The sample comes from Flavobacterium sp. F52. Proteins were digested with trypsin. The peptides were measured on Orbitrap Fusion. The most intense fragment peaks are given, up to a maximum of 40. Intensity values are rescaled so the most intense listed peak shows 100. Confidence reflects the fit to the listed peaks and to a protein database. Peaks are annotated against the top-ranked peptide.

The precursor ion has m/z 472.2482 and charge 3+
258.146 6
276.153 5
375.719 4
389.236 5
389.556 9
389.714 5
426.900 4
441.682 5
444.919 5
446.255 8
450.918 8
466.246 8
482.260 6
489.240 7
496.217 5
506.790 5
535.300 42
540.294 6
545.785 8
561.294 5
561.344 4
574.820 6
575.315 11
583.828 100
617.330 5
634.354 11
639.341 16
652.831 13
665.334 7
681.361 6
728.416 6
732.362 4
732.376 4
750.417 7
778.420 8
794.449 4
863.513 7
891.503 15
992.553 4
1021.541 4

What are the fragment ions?
276.15 y2 +EK, 389.24 y3 +I, 728.42 y6 +PEL, 506.79 y8^2 +QR, 535.30 y9^2 +G, 583.83 y10^2 +P, 389.56 y10^3, 634.35 y11^2 +T, 258.15 y2-H2O, 574.82 y10-H2O^2, 575.32 y10-NH3^2, 561.29 b10-H2O^2, 450.92 prec-CH4SO^3, 466.25 prec-H2O^3, 665.33 internal PGQRPE

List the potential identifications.
- M[+15.9949]TPGQRPELIEK, 99%